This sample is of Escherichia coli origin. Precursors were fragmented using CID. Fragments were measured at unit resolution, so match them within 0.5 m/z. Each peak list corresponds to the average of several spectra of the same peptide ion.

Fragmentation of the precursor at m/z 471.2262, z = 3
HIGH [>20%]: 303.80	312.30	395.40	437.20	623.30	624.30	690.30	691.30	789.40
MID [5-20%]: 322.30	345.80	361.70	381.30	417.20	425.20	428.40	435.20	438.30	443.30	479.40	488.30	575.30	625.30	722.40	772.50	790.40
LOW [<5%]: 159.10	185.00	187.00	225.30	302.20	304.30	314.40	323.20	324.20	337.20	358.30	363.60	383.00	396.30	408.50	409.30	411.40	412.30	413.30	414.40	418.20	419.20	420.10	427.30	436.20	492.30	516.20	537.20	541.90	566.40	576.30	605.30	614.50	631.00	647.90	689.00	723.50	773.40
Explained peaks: y2 +FR = 322.30, y3 +D = 437.20, y4 +W = 623.30, y4(2+) = 312.30, y5 +V = 722.40, y5(2+) = 361.70, b5 = 575.30, b6 +D = 690.30, b6(2+) = 345.80, b7 +V = 789.40, b7(2+) = 395.40, b8(2+) +W = 488.30, b8-H2O(2+) = 479.40, Imm-W = 159.10, y3 M+1 = 438.30, b5 M+1 = 576.30, y4 M+1 = 624.30, b6 M+1 = 691.30, y5 M+1 = 723.50, b7 M+1 = 790.40
Rank 1: IAENFDVWDFR [secure]
Modified residues: none
Molecular formula: C66H90N16O19
Matched intensity: 71%
Protein match: Methylglyoxal reductase DkgA (dkgA, Q46857)
Location: 238-248
Organism: Escherichia coli
Order not fixed by the main ion series: I1-F5, F10-R11